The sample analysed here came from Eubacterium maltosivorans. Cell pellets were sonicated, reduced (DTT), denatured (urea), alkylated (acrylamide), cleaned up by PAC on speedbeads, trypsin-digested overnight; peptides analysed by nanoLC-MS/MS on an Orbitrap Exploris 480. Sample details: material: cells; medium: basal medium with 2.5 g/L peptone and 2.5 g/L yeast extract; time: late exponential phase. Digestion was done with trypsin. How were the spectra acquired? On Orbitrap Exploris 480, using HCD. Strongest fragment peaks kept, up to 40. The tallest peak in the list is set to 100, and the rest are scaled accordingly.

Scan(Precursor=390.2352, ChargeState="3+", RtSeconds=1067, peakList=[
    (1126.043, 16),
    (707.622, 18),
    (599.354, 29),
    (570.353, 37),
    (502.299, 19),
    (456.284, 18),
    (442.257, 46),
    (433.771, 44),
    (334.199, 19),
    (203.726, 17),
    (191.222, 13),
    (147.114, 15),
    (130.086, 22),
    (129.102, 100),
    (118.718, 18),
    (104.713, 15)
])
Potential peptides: {"RVWKPNLQK": "confident, 98%"}
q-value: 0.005
Protein's organism: Eubacterium maltosivorans
Identified fragments: y1 at 147.114, y4 at 502.299, y5 at 599.354, b3 at 442.257, b4 at 570.353, y1-H2O at 129.102, y1-NH3 at 130.086